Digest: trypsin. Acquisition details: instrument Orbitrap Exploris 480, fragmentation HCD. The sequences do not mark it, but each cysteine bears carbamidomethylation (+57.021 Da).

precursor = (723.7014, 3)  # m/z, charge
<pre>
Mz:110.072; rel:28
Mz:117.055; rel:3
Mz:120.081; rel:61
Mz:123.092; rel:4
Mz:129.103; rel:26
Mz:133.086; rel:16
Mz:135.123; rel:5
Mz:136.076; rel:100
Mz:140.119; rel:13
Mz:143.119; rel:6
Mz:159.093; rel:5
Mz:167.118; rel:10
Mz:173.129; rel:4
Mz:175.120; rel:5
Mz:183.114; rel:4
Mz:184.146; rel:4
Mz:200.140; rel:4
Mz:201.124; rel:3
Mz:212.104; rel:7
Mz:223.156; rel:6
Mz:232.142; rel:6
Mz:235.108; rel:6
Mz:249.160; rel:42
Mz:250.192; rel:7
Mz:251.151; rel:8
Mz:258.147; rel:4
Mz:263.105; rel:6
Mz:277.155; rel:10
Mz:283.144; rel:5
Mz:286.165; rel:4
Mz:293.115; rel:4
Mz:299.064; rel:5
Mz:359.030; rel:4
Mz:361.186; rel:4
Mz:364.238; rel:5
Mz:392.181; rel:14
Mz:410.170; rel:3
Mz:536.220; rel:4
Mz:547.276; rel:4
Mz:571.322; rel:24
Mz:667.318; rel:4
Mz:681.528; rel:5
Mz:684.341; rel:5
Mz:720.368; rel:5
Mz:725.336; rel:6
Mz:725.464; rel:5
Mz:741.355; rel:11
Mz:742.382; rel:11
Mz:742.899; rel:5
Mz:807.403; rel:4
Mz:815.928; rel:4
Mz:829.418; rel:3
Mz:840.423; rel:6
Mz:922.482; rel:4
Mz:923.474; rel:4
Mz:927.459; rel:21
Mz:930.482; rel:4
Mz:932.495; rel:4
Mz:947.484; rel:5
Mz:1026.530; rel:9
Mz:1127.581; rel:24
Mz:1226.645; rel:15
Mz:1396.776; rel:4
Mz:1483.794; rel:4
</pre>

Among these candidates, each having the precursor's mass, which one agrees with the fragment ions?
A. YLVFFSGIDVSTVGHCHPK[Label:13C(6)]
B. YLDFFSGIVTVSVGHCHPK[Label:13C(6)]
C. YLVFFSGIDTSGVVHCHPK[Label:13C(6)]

Selected: B, YLDFFSGIVTVSVGHCHPK[Label:13C(6)]. Series b and y, matched ions: 6 for A, 13 for B and 5 for C.

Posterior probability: 99%
Assigned peaks:
imm H: 110.072
imm F: 120.081
y1-H2O: 135.123
imm Y: 136.076
int VT-CO: 173.129
int VT-H2O: 183.114
int VT: 201.124
int FS: 235.108
a2: 249.160
int SGI: 258.147
int DF: 263.105
b2: 277.155
b3: 392.181
int DFF: 410.170
y4: 547.276
y5-NH3: 667.318
y5: 684.341
y6: 741.355
y14^2: 742.382
y15-NH3^2: 807.403
y15^2: 815.928
y7: 840.423
y8: 927.459
y9: 1026.530
y10: 1127.581
y11: 1226.645
y14: 1483.794